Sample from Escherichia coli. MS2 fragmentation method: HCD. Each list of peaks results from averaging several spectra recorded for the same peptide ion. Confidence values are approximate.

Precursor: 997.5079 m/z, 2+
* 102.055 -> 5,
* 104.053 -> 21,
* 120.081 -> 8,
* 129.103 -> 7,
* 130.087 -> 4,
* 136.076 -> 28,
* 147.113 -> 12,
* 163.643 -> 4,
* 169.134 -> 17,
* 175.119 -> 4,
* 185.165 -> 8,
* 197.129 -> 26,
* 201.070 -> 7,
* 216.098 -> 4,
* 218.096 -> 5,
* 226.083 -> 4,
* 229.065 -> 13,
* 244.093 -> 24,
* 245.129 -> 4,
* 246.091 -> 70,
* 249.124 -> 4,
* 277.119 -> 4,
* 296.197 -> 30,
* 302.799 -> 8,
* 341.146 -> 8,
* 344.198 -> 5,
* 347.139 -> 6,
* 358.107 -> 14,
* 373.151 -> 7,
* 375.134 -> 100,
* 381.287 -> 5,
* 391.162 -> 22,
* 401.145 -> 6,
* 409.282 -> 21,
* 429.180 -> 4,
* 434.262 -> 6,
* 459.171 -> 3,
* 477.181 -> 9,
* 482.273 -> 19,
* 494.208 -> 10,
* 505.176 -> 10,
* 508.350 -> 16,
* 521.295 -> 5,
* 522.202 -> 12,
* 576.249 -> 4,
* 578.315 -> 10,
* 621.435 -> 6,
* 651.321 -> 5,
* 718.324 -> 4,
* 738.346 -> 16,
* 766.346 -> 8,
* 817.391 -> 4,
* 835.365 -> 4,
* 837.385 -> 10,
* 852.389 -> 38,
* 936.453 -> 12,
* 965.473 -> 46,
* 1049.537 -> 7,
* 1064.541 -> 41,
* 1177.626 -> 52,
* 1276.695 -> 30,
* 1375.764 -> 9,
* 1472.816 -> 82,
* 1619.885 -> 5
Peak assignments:
mz,ion
147.113,y1
434.262,y4
521.295,y5
578.315,y6
738.346,y7
852.389,y8
965.473,y9
1064.541,y10
1177.626,y11
1276.695,y12
1375.764,y13
1472.816,y14
1619.885,y15
246.091,b2
375.134,b3
522.202,b4
718.324,b6
817.391,b7
129.103,y1-H2O
130.087,y1-NH3
835.365,y8-NH3
229.065,b2-NH3
358.107,b3-NH3
505.176,b4-NH3
218.096,a2
347.139,a3
494.208,a4
169.134,int(PV-CO)
197.129,int(PV)
216.098,int(NE-CO)
226.083,int(NE-H2O)
244.093,int(NE)
245.129,int(FP)
249.124,int(EF-CO)
277.119,int(EF)
296.197,int(PVV)
344.198,int(FPV)
373.151,int(NEF-H2O)
391.162,int(NEF)
409.282,int(PVVL)
508.350,int(PVVLV)
621.435,int(PVVLVI)
102.055,E immonium
104.053,M immonium
120.081,F immonium
Putative peptide: MNEFPVVLVINC(+57.02)GSSSIK
Estimated confidence: 0.99
Runners-up: -
Mods: carbamidomethylation on C12 | Elemental formula: C87H144N22O27S2 | Cleavages seen: 14 of 17 | Protein: Propionate kinase (tdcD, P11868) | Residues: 1-18 | Organism: Escherichia coli | Order not shown by the fragments: M1-N2, S15-I17